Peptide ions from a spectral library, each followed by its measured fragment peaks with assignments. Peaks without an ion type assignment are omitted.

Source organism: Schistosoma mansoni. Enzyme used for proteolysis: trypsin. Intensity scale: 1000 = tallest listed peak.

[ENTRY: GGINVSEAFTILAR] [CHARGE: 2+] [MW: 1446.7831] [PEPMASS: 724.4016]
| mz | Height | label |
| ---: | ---: | ---: |
| 1220.663 | 104 | y11 |
| 1106.626 | 107 | y10 |
| 1007.548 | 1000 | y9 |
| 989.547 | 42 | y9-H2O |
| 920.517 | 224 | y8 |
| 791.477 | 239 | y7 |
| 720.439 | 148 | y6 |
| 573.373 | 76 | y5 |
| 441.247 | 40 | b5 |
| 424.217 | 50 | b5-NH3 |
| 359.240 | 65 | y3 |
| 342.176 | 74 | b4 |
| 246.155 | 39 | y2 |
| 228.134 | 255 | b3 |
| 215.139 | 36 | int TI |
| 214.118 | 80 | int NV |
| 200.139 | 45 | a3 |
| 186.123 | 141 | int NV-CO |
| 175.119 | 227 | y1 |
| 171.112 | 202 | int GI |
| 143.118 | 57 | int GI-CO |
| 120.081 | 607 | F immonium |
END
Conf.: 0.99

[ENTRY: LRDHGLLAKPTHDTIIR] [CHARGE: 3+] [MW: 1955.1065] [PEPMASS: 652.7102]
| mz | Height | label |
| ---: | ---: | ---: |
| 1004.602 | 240 | b9 |
| 952.521 | 1000 | y8 |
| 934.507 | 64 | y8-H2O |
| 876.512 | 150 | b8 |
| 855.463 | 225 | y7 |
| 848.509 | 226 | a8 |
| 805.476 | 211 | b7 |
| 777.472 | 106 | a7 |
| 754.423 | 378 | y6 |
| 692.386 | 368 | b6 |
| 675.356 | 69 | b6-NH3 |
| 664.392 | 246 | a6 |
| 617.364 | 182 | y5 |
| 579.301 | 320 | b5 |
| 502.335 | 227 | y4 |
| 385.219 | 73 | b3 |
| 288.203 | 53 | y2 |
| 253.165 | 53 | b2-NH3 |
| 253.093 | 52 | int DH |
| 200.139 | 95 | int AK |
| 199.108 | 55 | int PT |
| 175.119 | 265 | y1 |
| 171.113 | 58 | int GL |
END
Conf.: 0.99

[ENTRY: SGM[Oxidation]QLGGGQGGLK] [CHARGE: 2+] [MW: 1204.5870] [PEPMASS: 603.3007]
| mz | Height | label |
| ---: | ---: | ---: |
| 897.479 | 211 | y10-NH3 |
| 786.446 | 377 | y9 |
| 673.361 | 1000 | y8 |
| 616.341 | 198 | y7 |
| 559.318 | 110 | y6 |
| 420.153 | 104 | b4 |
| 374.240 | 251 | y4 |
| 356.155 | 91 | b4-CH4SO |
| 317.218 | 89 | y3 |
| 292.096 | 224 | b3 |
| 260.196 | 106 | y2 |
| 228.097 | 84 | b3-CH4SO |
| 147.113 | 482 | y1 |
| 145.061 | 59 | b2 |
| 130.086 | 289 | y1-NH3 |
| 129.102 | 623 | y1-H2O |
| 101.071 | 152 | Q immonium |
| 86.097 | 421 | L/I immonium |
| 84.081 | 570 | K-NH3 immonium |
| 84.043 | 158 | Q-NH3 immonium |
END
Conf.: 0.99